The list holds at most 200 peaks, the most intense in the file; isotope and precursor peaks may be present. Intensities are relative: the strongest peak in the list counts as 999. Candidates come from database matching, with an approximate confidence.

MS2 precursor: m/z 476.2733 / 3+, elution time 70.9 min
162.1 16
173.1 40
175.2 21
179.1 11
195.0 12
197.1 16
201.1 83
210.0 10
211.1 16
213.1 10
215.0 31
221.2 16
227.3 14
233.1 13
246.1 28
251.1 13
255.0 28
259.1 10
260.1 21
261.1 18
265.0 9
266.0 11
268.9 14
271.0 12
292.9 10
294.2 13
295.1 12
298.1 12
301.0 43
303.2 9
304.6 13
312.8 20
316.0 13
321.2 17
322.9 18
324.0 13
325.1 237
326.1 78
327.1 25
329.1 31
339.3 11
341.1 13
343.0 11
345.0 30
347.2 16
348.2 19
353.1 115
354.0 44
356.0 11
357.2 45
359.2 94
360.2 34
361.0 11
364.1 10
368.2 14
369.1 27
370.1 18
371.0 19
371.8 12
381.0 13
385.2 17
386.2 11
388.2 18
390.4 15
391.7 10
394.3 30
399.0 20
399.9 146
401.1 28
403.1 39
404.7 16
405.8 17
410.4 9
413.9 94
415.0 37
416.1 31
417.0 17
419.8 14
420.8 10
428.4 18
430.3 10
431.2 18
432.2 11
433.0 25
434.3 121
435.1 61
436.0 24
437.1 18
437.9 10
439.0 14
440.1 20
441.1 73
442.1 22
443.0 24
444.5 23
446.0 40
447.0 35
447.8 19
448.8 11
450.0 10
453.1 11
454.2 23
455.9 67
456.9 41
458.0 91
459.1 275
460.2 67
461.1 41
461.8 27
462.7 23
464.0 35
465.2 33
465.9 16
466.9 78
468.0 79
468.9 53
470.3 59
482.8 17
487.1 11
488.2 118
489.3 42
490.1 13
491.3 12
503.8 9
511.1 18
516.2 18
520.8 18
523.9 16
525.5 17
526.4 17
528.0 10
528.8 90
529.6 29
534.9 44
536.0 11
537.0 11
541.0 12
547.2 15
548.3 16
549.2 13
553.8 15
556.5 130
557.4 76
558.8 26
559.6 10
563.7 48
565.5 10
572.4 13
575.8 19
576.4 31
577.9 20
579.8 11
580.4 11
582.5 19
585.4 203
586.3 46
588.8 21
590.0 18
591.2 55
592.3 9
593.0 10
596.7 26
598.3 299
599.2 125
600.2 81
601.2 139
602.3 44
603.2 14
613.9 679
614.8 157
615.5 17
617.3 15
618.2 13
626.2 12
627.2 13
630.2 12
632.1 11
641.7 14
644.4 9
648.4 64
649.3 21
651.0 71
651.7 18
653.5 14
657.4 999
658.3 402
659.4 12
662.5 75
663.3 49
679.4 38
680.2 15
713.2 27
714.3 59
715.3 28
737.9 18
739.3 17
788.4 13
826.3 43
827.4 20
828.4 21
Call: ISDFHLLLELAR (99%)
Modifications: none; Chemical formula: C66H107N17O18; Mass error: +0.0 ppm; Matched intensity: 29%; Backbone bonds with an ion: 8 of 11; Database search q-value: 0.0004; Neutral mass: 1425.798 Da
Peak assignments: 173.1: a2 | 201.1: b2 | 246.1: y2 | 359.2: y3 | 413.9: b7^2 | 488.2: y4 | 489.3: y4 M+1 | 556.5: y9^2 | 601.2: y5 | 602.3: y5 M+1 | 613.9: y10^2 | 657.4: y11^2 | 713.2: b6 | 826.3: b7

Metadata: Proteins were cut into peptides with trypsin. Fragmentation was done with CID. Fragment m/z values are accurate only to about 0.5.